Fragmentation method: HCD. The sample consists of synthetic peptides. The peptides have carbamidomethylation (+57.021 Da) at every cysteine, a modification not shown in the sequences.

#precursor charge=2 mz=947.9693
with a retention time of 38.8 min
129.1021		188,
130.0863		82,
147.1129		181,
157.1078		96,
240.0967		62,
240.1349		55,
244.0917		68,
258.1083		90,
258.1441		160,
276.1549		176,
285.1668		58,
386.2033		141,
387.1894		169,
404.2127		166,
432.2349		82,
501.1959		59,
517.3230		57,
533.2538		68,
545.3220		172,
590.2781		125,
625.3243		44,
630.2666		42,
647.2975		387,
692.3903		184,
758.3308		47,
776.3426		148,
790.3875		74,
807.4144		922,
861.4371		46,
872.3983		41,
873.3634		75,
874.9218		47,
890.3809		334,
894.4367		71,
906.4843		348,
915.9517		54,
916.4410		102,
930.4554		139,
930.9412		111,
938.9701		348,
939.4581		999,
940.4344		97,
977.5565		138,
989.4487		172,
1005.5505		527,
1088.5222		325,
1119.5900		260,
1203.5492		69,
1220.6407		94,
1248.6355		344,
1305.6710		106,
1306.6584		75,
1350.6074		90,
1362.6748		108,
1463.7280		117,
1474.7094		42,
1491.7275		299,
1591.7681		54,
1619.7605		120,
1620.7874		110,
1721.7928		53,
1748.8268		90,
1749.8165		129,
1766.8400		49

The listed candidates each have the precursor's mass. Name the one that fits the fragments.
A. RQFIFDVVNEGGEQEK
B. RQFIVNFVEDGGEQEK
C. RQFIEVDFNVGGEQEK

A

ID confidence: 99%
Fragment assignments:
- y1, 147.11
- y2, 276.15
- y3, 404.21
- y4, 533.25
- y5, 590.28
- y6, 647.30
- y7, 776.34
- y8, 890.38
- y9, 989.45
- y10, 1088.52
- y11, 1203.55
- y12, 1350.61
- b2, 285.17
- b3, 432.23
- b4, 545.32
- b5, 692.39
- b6, 807.41
- b7, 906.48
- b8, 1005.55
- b9, 1119.59
- b10, 1248.64
- b11, 1305.67
- b12, 1362.67
- b13, 1491.73
- b14, 1619.76
- b15, 1748.83
- b15(2+), 874.92
- y1-H2O, 129.10
- y1-NH3, 130.09
- y2-H2O, 258.14
- y3-H2O, 386.20
- y3-NH3, 387.19
- y6-NH3, 630.27
- y7-H2O, 758.33
- y8-NH3, 873.36
- y15-NH3, 1721.79
- b6-NH3, 790.39
- b13-NH3, 1474.71
- a4, 517.32
- a8, 977.56
- a10, 1220.64
- a13, 1463.73
- prec-H2O(2+), 938.97
- prec-NH3(2+), 939.46
- int(EQ-H2O), 240.10
- int(NE), 244.09
- int(EQ), 258.11
- b15 13C, 1749.82